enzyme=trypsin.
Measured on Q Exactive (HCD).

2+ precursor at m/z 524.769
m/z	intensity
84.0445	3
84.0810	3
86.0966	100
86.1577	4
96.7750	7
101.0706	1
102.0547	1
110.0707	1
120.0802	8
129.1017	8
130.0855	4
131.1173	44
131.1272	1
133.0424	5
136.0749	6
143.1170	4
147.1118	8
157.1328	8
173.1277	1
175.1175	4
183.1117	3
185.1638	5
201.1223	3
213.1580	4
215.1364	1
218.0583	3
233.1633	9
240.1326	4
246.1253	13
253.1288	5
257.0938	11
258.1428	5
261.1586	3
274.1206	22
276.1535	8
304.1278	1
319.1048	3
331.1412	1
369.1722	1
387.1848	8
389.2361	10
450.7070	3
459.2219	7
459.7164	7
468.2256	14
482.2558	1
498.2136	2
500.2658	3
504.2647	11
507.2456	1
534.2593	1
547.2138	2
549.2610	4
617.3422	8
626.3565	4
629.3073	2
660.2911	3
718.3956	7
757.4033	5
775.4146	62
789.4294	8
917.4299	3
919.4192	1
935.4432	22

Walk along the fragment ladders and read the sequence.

For precursor m/z 524.769 and charge 2+: neutral mass 1047.523 Da.

y ions read from the C-terminal end; the starting point is water plus a proton (19.018):
y1 147.1118: +128.0940 = K
y2 276.1535: +129.0417 = E
y3 389.2361: +113.0826 = L/I
y4 504.2647: +115.0286 = D
y5 617.3422: +113.0775 = L/I
y6 718.3956: +101.0534 = T
y7 775.4146: +57.0190 = G
y8 935.4432: +160.0286 = C(+57.02)
End of the y ladder to MH+: 113.09 = L/I

b ions, from the N-terminus, starting at a proton (1.007):
b2 274.1206: +273.1133 = a gap that fits C(+57.02) + L/I, or S + W (order open)
b3 331.1412: +57.0206 = G
b(n) 660.2911: +329.1499 = a gap, not read here
MH+ less water exceeds the last b ion by 370.23, corresponding to a gap, not read here

The matched sequence, LC[+57.0215]GTIDIEK, has a theoretical mass of 1047.527 Da. Note that the steps do not separate L from I.

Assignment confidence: 0.99
Explained peaks: 86.0966 = imm L/I | 775.4146 = y7 | 935.4432 = y8 | 274.1206 = b2 | 468.2256 = y8++ | 246.1253 = a2 | 504.2647 = y4 | 389.2361 = y3 | 387.1848 = internal GTID | 276.1535 = y2 | 147.1118 = y1 | 129.1017 = y1-H2O | 617.3422 = y5 | 718.3956 = y6 | 459.7164 = y8-NH3++ | 459.2219 = y8-H2O++ | 133.0424 = imm C(cam) | 757.4033 = y7-H2O | 258.1428 = y2-H2O | 130.0855 = y1-NH3 | 84.0810 = imm K-NH3 | 660.2911 = b6 | 917.4299 = y8-H2O | 84.0445 = imm E-H2O | 319.1048 = internal C[+57.0215]GT | 218.0583 = internal C[+57.0215]G | 215.1364 = internal TI | 102.0547 = imm E | 331.1412 = b3